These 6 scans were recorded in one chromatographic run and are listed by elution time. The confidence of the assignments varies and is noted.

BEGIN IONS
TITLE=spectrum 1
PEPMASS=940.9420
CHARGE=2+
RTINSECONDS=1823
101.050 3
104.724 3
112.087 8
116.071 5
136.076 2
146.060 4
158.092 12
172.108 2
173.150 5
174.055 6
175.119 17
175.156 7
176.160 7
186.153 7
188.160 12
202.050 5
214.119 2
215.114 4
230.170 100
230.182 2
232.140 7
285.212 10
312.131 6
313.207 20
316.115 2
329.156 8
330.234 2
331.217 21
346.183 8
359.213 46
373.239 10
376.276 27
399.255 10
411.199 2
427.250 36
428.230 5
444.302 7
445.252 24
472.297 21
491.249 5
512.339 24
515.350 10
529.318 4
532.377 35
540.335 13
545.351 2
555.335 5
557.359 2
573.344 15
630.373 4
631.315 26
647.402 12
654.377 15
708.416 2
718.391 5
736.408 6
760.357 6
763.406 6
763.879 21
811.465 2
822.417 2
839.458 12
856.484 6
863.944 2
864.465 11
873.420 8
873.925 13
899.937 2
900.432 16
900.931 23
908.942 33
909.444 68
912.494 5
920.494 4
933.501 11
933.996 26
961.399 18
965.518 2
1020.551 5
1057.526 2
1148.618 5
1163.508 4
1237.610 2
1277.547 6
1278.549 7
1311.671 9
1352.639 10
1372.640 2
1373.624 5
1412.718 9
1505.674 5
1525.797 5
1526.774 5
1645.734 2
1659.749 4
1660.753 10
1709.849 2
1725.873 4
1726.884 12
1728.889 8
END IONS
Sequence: [TMT6plex]-M[Oxidation]NINGQW[Dioxidation]EGEVNGR
Probability correct: 0.40
Neutral mass: 1879.869 Da
Ion assignments: 175.12 (y1) | 232.14 (y2) | 346.18 (y3) | 445.25 (y4) | 631.32 (y6) | 760.36 (y7) | 1163.51 (y10) | 1277.55 (y11) | 491.25 (b2) | 158.09 (y1-NH3) | 215.11 (y2-NH3) | 329.16 (y3-NH3) | 428.23 (y4-NH3) | 961.40 (y8-NH3) | 427.25 (b2-CH4SO) | 540.34 (b3-CH4SO) | 654.38 (b4-CH4SO) | 839.46 (b6-CH4SO) | 1057.53 (b7-CH4SO) | 1372.64 (b10-CH4SO) | 908.94 (parent-CH4SO 2+) | 112.09 (immonium R-NH3) | 230.17 (whole tag) | 909.44 (parent-CH4SO 2+ isotope) | 1278.55 (y11 isotope)

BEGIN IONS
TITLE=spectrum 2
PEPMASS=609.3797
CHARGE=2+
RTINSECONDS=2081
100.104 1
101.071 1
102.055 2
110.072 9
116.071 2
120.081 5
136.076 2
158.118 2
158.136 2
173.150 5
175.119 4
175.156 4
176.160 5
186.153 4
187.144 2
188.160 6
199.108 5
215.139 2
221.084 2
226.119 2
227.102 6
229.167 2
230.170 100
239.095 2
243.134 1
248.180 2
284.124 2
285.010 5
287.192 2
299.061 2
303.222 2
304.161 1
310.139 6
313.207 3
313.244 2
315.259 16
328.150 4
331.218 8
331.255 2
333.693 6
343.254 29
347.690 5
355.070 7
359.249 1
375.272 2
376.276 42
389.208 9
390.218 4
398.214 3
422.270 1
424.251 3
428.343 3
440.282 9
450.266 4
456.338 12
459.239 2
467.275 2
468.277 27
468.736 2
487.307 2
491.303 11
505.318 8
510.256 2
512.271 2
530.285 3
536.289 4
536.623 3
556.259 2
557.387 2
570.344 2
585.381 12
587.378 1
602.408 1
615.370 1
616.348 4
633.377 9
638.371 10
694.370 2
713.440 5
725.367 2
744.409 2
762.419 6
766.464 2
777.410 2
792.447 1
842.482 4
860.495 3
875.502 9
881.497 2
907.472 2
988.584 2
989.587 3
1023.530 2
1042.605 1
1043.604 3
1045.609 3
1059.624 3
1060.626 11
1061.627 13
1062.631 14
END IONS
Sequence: unidentified
Neutral mass: 1216.745 Da

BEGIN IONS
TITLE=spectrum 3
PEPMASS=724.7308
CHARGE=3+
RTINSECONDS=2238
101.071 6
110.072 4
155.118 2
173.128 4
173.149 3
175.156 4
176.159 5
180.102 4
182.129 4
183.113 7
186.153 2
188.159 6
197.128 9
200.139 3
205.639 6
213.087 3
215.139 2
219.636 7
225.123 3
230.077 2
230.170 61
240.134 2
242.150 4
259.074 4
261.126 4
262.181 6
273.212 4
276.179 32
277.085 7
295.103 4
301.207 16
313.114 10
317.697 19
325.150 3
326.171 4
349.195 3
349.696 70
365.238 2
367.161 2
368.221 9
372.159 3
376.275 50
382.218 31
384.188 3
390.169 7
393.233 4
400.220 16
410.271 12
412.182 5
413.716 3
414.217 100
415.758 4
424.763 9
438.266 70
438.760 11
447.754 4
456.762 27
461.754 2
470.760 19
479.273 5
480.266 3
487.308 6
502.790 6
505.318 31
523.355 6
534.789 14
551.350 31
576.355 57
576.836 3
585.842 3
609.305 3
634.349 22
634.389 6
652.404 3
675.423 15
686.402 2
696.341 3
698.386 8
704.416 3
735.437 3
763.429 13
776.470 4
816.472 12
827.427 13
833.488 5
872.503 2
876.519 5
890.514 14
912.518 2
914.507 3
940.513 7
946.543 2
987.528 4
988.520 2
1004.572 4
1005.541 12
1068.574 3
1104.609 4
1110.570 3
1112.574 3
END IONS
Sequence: [TMT6plex]-AHLM[Oxidation]EIQVN[Deamidated]GGTVAEK[TMT6plex]
Probability correct: 0.99
Modifications: a TMT 6/10/11-plex tag on the N-terminus, oxidation on M4, deamidation on N9 and a TMT 6/10/11-plex tag on K16 | Molecular formula: C88[13C]8H160N22[15N]2O30S | Protein match: Large ribosomal subunit protein uL3 (Rpl3, P27659) | Neutral mass: 2171.171 Da
Ion assignments: 376.28 (y1) | 505.32 (y2) | 576.36 (y3) | 675.42 (y4) | 776.47 (y5) | 833.49 (y6) | 890.51 (y7) | 1005.54 (y8) | 1104.61 (y9) | 301.21 (b1) | 438.27 (b2) | 219.64 (b2 2+) | 551.35 (b3) | 276.18 (b3 2+) | 698.39 (b4) | 349.70 (b4 2+) | 827.43 (b5) | 414.22 (b5 2+) | 940.51 (b6) | 470.76 (b6 2+) | 1068.57 (b7) | 534.79 (b7 2+) | 487.31 (y2-H2O) | 816.47 (y6-NH3) | 872.50 (y7-H2O) | 987.53 (y8-H2O) | 988.52 (y8-NH3) | 634.39 (b4-CH4SO) | 763.43 (b5-CH4SO) | 876.52 (b6-CH4SO) | 461.75 (b6-H2O 2+) | 1004.57 (b7-CH4SO) | 273.21 (a1) | 410.27 (a2) | 523.36 (a3) | 912.52 (a6) | 230.08 (internal N[Deamidated]GG) | 242.15 (internal IQ) | 259.07 (internal M[Oxidation]E-H2O) | 261.13 (internal LM[Oxidation]) | 277.09 (internal M[Oxidation]E) | 372.16 (internal LM[Oxidation]E-H2O) | 390.17 (internal LM[Oxidation]E) | 101.07 (immonium Q) | 110.07 (immonium H) | 230.17 (whole tag)

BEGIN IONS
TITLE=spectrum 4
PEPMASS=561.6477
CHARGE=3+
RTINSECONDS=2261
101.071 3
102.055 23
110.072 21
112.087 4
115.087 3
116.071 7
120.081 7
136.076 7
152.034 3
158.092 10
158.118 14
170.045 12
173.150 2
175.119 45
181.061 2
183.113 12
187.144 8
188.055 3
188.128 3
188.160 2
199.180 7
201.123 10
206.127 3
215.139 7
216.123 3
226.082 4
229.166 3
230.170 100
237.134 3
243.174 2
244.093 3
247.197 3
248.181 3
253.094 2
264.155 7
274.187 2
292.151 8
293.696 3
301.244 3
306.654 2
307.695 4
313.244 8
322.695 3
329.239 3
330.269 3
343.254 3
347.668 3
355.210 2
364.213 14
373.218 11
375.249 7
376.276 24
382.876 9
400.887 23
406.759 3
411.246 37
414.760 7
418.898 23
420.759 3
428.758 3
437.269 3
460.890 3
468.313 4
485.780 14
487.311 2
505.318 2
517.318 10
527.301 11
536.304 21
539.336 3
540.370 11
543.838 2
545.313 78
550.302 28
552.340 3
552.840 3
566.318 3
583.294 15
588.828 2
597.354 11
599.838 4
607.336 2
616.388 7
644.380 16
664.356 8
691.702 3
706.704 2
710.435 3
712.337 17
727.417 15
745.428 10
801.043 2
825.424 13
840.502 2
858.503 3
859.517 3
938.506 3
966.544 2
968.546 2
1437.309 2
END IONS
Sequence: [TMT6plex]-SK[Succinyl]VTLLEGDHVR
Probability correct: 0.90
Modifications: a TMT 6/10/11-plex tag on the N-terminus and succinylation on K2 | Molecular formula: C70[13C]4H124N19[15N]O24 | Protein match: Cold shock domain-containing protein E1 (Csde1, Q91W50) | Neutral mass: 1681.921 Da
Ion assignments: 175.12 (y1) | 274.19 (y2) | 411.25 (y3) | 206.13 (y3 2+) | 583.29 (y5) | 292.15 (y5 2+) | 712.34 (y6) | 825.42 (y7) | 938.51 (y8) | 545.31 (b2) | 644.38 (b3) | 322.70 (b3 2+) | 745.43 (b4) | 373.22 (b4 2+) | 158.09 (y1-NH3) | 347.67 (y6-H2O 2+) | 527.30 (b2-H2O) | 264.16 (b2-H2O 2+) | 727.42 (b4-H2O) | 364.21 (b4-H2O 2+) | 840.50 (b5-H2O) | 420.76 (b5-H2O 2+) | 517.32 (a2) | 616.39 (a3) | 183.11 (internal VT-H2O) | 187.14 (internal TL-CO) | 201.12 (internal VT) | 215.14 (internal TL) | 237.13 (internal HV) | 253.09 (internal DH) | 102.06 (immonium E) | 110.07 (immonium H) | 112.09 (immonium R-NH3) | 230.17 (whole tag)

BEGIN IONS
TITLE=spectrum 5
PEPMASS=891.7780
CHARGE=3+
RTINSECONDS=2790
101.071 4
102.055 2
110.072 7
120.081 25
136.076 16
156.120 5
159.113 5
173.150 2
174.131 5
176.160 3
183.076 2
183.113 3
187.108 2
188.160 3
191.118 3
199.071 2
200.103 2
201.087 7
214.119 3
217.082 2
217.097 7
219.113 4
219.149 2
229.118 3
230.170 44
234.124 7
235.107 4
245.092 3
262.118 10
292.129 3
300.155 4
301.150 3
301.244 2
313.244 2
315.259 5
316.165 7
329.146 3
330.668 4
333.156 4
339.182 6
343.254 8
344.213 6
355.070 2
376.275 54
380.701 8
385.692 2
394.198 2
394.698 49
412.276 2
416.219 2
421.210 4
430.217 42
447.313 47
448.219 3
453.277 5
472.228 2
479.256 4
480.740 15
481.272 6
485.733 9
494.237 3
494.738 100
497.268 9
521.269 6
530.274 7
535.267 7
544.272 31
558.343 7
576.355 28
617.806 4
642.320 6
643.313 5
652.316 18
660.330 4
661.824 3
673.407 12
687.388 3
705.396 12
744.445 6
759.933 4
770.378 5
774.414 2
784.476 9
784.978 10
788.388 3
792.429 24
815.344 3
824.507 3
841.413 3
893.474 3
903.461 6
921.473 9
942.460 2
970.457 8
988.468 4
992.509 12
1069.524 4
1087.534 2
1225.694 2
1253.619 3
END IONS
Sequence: [TMT6plex]-NH[Oxidation]YQAEVFSVNFAESEEAK[TMT6plex]
Probability correct: 0.75
Neutral mass: 2672.312 Da
Ion assignments: 376.28 (y1) | 447.31 (y2) | 576.36 (y3) | 705.40 (y4) | 792.43 (y5) | 921.47 (y6) | 992.51 (y7) | 1253.62 (y9) | 344.21 (b1) | 497.27 (b2) | 660.33 (b3) | 330.67 (b3 2+) | 788.39 (b4) | 394.70 (b4 2+) | 430.22 (b5 2+) | 988.47 (b6) | 494.74 (b6 2+) | 1087.53 (b7) | 544.27 (b7 2+) | 617.81 (b8 2+) | 841.41 (b12 2+) | 558.34 (y3-H2O) | 687.39 (y4-H2O) | 774.41 (y5-H2O) | 903.46 (y6-H2O) | 479.26 (b2-H2O) | 642.32 (b3-H2O) | 770.38 (b4-H2O) | 385.69 (b4-H2O 2+) | 421.21 (b5-H2O 2+) | 970.46 (b6-H2O) | 485.73 (b6-H2O 2+) | 1069.52 (b7-H2O) | 535.27 (b7-H2O 2+) | 652.32 (b9-H2O 2+) | 159.11 (internal SV-CO) | 183.08 (internal AE-H2O) | 187.11 (internal SV) | 191.12 (internal FA-CO) | 199.07 (internal ES-H2O) | 200.10 (internal QA) | 201.09 (internal AE) | 214.12 (internal VN) | 217.08 (internal ES) | 217.10 (internal FS-H2O) | 219.11 (internal FA) | 229.12 (internal EV) | 234.12 (internal NF-CO) | 235.11 (internal FS) | 262.12 (internal NF) | 292.13 (internal YQ) | 300.16 (internal AEV) | 301.15 (internal SVN) | 329.15 (internal QAE) | 333.16 (internal NFA) | 448.22 (internal FSVN) | 101.07 (immonium Q) | 102.06 (immonium E) | 110.07 (immonium H) | 120.08 (immonium F) | 136.08 (immonium Y) | 230.17 (whole tag)

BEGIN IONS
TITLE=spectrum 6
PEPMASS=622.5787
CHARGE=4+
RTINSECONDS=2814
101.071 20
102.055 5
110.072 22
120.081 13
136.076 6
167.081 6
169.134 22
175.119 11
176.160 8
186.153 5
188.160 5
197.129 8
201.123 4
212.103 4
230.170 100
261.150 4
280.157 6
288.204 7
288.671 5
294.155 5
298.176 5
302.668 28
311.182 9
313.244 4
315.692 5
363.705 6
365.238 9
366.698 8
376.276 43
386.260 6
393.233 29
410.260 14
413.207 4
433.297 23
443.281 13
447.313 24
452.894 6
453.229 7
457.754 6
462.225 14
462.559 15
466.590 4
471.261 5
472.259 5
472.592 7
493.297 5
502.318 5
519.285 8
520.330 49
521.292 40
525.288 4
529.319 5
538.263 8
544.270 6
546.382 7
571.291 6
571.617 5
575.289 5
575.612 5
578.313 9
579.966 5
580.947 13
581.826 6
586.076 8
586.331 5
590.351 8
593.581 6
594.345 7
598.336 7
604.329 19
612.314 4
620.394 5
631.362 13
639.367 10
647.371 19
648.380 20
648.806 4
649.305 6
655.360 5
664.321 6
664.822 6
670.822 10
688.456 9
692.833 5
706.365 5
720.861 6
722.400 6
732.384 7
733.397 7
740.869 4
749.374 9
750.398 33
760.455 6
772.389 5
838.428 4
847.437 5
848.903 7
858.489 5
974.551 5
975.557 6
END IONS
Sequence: [TMT6plex]-YQTQPVTLGEVEQVQSGK[TMT6plex] and a potassium ion in place of a proton (+37.956 Da), position not fixed by the fragments
Probability correct: 0.90
Protein match: Supervillin (Svil, Q8K4L3) | Neutral mass: 2486.286 Da
Ion assignments: 376.28 (y1) | 433.30 (y2) | 520.33 (y3) | 648.38 (y4) | 571.29 (y8 2+) | 664.32 (y10 2+) | 720.86 (y11 2+) | 393.23 (b1) | 521.29 (b2) | 750.40 (b4) | 502.32 (y3-H2O) | 631.36 (y4-NH3) | 315.69 (y4-H2O 2+) | 858.49 (y6-NH3) | 604.33 (b3-H2O) | 732.38 (b4-H2O) | 365.24 (a1) | 493.30 (a2) | 594.35 (a3) | 722.40 (a4) | 298.18 (internal PVT) | 101.07 (immonium Q) | 102.06 (immonium E) | 136.08 (immonium Y) | 230.17 (whole tag) | 664.82 (y10 2+ isotope)

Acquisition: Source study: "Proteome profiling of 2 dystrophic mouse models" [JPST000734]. The material is from Mus musculus. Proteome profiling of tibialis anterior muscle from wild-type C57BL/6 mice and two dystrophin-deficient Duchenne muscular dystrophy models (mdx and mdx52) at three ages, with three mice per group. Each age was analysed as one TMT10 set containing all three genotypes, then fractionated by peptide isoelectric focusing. Muscle cryosections lysed in SDS, filter-aided digestion with trypsin, TMT10plex labelling, IPG-IEF pH 3.7-4.9 peptide fractionation; nanoLC C18 with DMSO/formic acid gradient, Q Exactive data-dependent top-5 HCD. Conditions of this sample: strain: C57BL/6 background; material: tibialis anterior muscle; health: mixed: healthy and Duchenne muscular dystrophy models; multiplexed genotypes: wild type, mdx, mdx52 (3 mice each); fraction: IEF fraction 56. The digestion used trypsin. MS instrument: Q Exactive | fragmentation: HCD.